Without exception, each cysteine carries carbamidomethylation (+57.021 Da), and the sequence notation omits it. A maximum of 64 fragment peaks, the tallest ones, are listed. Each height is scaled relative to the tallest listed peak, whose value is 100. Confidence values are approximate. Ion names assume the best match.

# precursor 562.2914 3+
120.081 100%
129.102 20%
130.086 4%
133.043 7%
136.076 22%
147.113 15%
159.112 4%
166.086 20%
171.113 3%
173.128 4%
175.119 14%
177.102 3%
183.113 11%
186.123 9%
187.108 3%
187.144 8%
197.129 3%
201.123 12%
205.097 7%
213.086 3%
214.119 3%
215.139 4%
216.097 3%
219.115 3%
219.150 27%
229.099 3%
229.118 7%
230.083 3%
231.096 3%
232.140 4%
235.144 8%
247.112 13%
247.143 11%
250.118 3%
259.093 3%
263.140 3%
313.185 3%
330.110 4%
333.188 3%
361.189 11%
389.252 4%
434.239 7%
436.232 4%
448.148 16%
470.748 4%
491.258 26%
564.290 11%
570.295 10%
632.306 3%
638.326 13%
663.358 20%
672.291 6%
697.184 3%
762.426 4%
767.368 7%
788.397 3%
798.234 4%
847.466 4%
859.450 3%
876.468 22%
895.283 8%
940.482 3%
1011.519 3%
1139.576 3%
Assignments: 175.12 y1 | 389.25 y3 | 940.48 y8 | 470.75 y8(2+) | 1011.52 y9 | 1139.58 y11 | 570.30 y11(2+) | 247.11 b2 | 186.12 y3-H2O(2+) | 183.11 b2-CH4SO | 229.10 b2-H2O | 219.12 a2
Candidate: VM(+15.99)VSLGAAN(+0.98)GEHLLTR, 45% or none of these, 55%

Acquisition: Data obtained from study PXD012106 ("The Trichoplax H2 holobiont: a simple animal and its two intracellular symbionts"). This one is from Trichoplax sp. H2. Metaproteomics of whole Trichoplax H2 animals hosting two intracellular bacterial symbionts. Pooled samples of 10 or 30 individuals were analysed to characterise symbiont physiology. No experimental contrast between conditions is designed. Experimental condition: material: whole animals. enzyme=trypsin. Which instrument and fragmentation? Q Exactive and HCD.